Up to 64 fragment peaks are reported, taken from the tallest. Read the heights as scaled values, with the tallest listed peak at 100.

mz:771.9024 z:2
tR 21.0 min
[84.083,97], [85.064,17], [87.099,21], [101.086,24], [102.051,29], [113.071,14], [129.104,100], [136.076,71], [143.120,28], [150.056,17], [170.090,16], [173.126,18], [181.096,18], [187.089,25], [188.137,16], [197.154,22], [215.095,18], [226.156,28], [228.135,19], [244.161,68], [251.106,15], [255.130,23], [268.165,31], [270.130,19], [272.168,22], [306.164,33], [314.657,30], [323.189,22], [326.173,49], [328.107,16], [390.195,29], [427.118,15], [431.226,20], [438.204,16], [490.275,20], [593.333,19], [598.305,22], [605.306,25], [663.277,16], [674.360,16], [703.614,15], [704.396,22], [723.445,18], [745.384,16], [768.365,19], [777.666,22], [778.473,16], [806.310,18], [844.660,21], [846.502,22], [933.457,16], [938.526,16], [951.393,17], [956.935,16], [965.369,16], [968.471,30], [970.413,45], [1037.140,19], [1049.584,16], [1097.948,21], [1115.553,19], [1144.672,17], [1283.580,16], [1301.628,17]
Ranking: {"KLWFSLYSQEGGK": 0.99}
Modifications: none | Chemical formula: C73H107N17O20 | Theoretical neutral mass: 1541.7878 Da | Protein match: LOW QUALITY PROTEIN: chromatin modification-related protein eaf-1 (LOC102655712, A0A7M7MPQ5) | Position in protein: 1111-1123 | Taxon: Apis mellifera | Observed mass: 1541.790 Da | Order not shown by the fragments: K1-L2, S5-L6, S8-Q9, E10-K13
What each peak is: y4+ 390.195, y6+ 605.306, y7+ 768.365, y9+ 968.471, y10+ 1115.553, y11+ 1301.628, b7+ 938.526, y1-H2O+ 129.104, imm. K-NH3 84.083, imm. Y 136.076

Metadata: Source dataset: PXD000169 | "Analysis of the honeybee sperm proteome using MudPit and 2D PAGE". The sample was prepared from Apis mellifera. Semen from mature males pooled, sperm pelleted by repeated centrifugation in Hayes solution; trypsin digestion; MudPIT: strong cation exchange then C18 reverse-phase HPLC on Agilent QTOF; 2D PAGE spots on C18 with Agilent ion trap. Sample details: material: sperm; time: adult male, 2-3 weeks after emergence; method: MudPIT, strong cation exchange then C18, Agilent QTOF. Proteins were digested with trypsin.